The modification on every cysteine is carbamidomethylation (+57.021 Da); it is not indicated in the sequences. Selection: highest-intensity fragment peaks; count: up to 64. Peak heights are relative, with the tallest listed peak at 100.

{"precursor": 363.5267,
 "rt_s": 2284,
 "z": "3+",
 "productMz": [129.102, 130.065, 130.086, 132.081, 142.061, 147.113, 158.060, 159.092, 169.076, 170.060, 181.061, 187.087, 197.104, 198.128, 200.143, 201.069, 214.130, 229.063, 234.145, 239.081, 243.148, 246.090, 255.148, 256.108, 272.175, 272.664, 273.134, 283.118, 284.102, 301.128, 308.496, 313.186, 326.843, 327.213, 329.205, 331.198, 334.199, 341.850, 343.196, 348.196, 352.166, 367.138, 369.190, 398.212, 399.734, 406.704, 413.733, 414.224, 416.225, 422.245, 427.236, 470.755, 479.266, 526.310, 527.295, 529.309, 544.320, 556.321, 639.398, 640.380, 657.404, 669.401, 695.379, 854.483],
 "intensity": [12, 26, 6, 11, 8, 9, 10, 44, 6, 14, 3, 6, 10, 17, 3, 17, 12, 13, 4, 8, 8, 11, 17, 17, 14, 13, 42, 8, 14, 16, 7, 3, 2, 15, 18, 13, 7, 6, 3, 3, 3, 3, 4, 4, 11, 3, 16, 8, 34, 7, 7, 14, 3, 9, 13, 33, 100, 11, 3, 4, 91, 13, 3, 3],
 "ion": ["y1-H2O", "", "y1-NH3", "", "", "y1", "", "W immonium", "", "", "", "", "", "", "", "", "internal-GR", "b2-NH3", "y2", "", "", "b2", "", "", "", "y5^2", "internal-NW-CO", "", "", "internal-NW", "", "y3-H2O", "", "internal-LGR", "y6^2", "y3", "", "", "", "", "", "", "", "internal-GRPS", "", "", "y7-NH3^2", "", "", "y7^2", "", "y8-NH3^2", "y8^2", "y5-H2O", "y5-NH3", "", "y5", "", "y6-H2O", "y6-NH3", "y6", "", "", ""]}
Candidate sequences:
1. MNWLGRPSK (0.99)
PTMs: none | Elemental formula: C48H77N15O12S | Error: -1.3 ppm | From protein: Ras-related protein Rab-40A (RAB40A, Q8WXH6) | Measured neutral mass: 1087.558 Da

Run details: The sample under study is from Homo sapiens. The enzyme used for digestion was trypsin. Fragmentation technique: HCD.